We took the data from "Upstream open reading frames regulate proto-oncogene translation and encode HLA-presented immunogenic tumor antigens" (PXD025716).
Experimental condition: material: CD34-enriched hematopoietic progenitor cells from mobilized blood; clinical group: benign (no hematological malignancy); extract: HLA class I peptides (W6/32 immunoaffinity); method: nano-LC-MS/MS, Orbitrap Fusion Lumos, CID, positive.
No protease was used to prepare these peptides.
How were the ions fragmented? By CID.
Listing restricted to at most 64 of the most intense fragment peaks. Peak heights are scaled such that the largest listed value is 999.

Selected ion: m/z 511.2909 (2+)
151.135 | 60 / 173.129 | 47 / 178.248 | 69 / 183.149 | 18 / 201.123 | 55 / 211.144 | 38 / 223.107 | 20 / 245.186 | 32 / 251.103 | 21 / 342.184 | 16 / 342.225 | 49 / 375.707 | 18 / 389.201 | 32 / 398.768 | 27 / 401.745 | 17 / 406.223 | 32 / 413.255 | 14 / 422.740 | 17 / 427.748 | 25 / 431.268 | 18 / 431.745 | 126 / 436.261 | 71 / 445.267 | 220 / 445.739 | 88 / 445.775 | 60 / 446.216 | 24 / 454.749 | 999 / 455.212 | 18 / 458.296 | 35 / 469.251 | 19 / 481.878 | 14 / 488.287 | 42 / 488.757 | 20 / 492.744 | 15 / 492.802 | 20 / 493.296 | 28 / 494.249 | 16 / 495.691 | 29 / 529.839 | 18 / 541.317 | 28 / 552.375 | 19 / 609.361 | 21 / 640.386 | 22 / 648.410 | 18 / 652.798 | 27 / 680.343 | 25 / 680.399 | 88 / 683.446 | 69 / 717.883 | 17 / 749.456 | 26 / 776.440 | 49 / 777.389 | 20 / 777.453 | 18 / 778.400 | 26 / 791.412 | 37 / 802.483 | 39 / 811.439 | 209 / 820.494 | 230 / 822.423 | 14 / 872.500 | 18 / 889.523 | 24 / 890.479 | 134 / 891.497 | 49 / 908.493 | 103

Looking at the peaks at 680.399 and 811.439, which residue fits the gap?
Difference 131.040, in line with methionine (M) (residue mass 131.040).

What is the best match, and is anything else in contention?
IPMAKSYVL [very strong, 99%]

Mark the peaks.
a2 183.149
b2 211.144
SY-CO internal 223.107
SY internal 251.103
b3 342.184
y7++ 406.223
b8++ 445.739
y8++ 454.749
b5 541.317
y5 609.361
y6 680.399
b7 791.412
y7 811.439
b8 890.479
y8 908.493